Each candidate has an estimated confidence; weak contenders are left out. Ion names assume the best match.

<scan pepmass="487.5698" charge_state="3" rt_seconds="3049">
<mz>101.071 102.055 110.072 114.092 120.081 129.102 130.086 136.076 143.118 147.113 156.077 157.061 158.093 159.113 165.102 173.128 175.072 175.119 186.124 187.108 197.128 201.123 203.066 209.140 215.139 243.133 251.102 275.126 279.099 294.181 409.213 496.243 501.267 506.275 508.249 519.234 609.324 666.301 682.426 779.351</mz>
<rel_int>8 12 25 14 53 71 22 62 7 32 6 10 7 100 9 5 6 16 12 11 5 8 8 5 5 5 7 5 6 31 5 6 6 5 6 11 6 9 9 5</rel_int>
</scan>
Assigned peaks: a2 159.113; y1-H2O 129.102; Y immonium 136.076; F immonium 120.081; y1 147.113; y2 294.181; y1-NH3 130.086; int GK 186.124; b2 187.108; int LS 201.123; int SD 203.066; int DY-CO 251.102; y5 609.324; int SD-CO 175.072; y4 496.243; int DY 279.099; y3 409.213; int LS-CO 173.128
Sequence: SVSDYDGKLSN(deam)FK (almost certain)
Monoisotopic mass: 1459.6831 Da
Protein: Protein disulfide-isomerase (P4HB, P07237)

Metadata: The sample comes from Homo sapiens. Experimental condition: strain: ZR-75-1; material: cultured breast cancer cells; health: breast carcinoma cell line; method: label-free LC-MS/MS, Q Exactive. For digestion, trypsin was used. The experiment used HCD for fragmentation.